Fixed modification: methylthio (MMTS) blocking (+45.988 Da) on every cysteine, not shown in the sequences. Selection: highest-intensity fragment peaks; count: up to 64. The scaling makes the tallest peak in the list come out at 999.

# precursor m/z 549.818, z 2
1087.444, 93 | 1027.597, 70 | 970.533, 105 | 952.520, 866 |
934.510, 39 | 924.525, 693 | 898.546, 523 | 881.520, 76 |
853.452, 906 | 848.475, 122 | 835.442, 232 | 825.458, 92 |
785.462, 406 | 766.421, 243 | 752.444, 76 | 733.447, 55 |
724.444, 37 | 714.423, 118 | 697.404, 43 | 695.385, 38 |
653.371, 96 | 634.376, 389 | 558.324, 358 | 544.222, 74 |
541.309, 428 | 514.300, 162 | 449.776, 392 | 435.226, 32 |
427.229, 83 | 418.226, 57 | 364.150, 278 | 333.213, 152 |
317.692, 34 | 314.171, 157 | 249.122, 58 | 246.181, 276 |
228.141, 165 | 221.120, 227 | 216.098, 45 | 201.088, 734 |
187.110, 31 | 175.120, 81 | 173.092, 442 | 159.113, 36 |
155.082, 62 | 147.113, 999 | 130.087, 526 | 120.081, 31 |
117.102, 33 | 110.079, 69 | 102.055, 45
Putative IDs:
1. AELARPGASVK, 99%
Molecular formula: C47H83N15O15 | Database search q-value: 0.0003 | Order not shown by the fragments: P6-G7
Peak assignments: imm. E 102.055; y1-NH3+ 130.087; y1+ 147.113; internal PG 155.082; a2+ 173.092; b2+ 201.088; internal GAS 216.098; y2+ 246.181; b3+ 314.171; y3+ 333.213; b9-H2O++ 418.226; b9++ 427.229; y9++ 449.776; y10++ 514.300; b5+ 541.309; y6+ 558.324; b7+ 695.385; y7-NH3+ 697.404; y7+ 714.423; b8+ 766.421; y8+ 785.462; a9+ 825.458; b9-H2O+ 835.442; b9+ 853.452; y9-NH3+ 881.520; y9+ 898.546; a10+ 924.525; b10-H2O+ 934.510; b10+ 952.520; y10+ 1027.597

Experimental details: Proteolysis was carried out with trypsin. Instrument = LTQ Orbitrap Elite.